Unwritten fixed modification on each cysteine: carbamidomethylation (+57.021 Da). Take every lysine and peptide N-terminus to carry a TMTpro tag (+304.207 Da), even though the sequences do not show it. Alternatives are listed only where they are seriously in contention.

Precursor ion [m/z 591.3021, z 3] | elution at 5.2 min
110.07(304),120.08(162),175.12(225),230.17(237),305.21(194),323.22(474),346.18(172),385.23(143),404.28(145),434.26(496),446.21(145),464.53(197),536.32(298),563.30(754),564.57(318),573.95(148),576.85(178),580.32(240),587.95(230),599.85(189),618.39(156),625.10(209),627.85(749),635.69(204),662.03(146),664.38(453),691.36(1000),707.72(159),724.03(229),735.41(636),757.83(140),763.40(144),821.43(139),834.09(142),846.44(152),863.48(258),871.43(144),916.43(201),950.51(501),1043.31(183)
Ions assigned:
y1+ +R: 175.12
y4+ +LFT: 536.32
y5+ +Q: 664.38
y6+ +A: 735.41
y8+ +SQ: 950.51
b1+ +E: 434.26
b2+ +E: 563.30
b3+ +Q: 691.36
y7-NH3+: 846.44
immonium F: 120.08
cleaved tag: 305.21
Sequence: EEQMSQAQLFTR (prob. 99%)
Mods: only the fixed ones
Calculated monoisotopic mass: 1770.8895 Da
Error: -2.8 ppm
Intensity explained: 44%
Bond coverage: 8 of 11
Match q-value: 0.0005
From protein: Acyl-coenzyme A thioesterase THEM4 (THEM4, Q5T1C6)
Observed mass: 1770.884 Da
Stretches of unproven order: S5-Q6, L9-T11

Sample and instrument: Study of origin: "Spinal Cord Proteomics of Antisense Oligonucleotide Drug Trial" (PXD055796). Sample: Homo sapiens. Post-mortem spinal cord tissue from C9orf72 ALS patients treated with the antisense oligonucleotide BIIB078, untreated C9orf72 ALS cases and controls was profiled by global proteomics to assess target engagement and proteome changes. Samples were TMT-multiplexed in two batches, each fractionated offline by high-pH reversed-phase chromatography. Sample details: run type: fraction series; material: spinal cord tissue; extract: high-pH reversed-phase peptide fraction; fraction: 60. Proteins were subjected to digestion with trypsin. Fragment spectra were generated by HCD and measured on Orbitrap Astral.